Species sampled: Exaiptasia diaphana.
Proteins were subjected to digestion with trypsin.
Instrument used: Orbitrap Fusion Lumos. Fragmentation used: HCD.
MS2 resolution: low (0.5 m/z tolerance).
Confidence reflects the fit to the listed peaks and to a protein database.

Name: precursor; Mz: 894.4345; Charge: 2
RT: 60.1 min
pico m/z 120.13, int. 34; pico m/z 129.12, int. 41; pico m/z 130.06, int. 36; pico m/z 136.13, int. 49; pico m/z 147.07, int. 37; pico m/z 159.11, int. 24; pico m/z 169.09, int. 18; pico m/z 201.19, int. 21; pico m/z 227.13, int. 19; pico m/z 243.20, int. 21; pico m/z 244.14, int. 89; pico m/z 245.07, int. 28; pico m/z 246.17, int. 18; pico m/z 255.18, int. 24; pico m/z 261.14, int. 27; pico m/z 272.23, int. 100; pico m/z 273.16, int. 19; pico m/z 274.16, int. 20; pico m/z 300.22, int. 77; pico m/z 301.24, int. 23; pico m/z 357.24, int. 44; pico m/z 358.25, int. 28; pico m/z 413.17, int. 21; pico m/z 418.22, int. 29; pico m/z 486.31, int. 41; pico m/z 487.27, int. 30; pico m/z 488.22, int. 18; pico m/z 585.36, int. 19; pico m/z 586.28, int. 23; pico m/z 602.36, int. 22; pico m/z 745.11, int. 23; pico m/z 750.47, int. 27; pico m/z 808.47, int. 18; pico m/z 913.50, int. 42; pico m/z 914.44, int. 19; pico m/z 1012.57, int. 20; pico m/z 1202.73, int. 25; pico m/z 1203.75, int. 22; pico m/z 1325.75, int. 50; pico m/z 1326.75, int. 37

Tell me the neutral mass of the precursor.
Neutral mass: 1786.854 Da; formula: (m/z − 1.00728) × 2.

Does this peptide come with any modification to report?
Modifications to report: none.

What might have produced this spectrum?
WLYPSEVYGTSNFPK (confidence 99%)

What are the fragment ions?
272.23 (a2), 244.14 (y2), 300.22 (b2), 1325.75 (y12), 136.13 (immonium Y), 913.50 (y8), 129.12 (y1-H2O), 147.07 (y1), 1326.75 (y12 iso1), 120.13 (immonium F), 750.47 (y7), 745.11 (y13++), 1012.57 (y9), 227.13 (y2-NH3), 914.44 (y8 iso1)

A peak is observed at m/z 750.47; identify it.
Assignment for m/z 750.47: y7, i.e. the last 7 residues (GTSNFPK), charge 1+.

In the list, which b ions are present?
b2.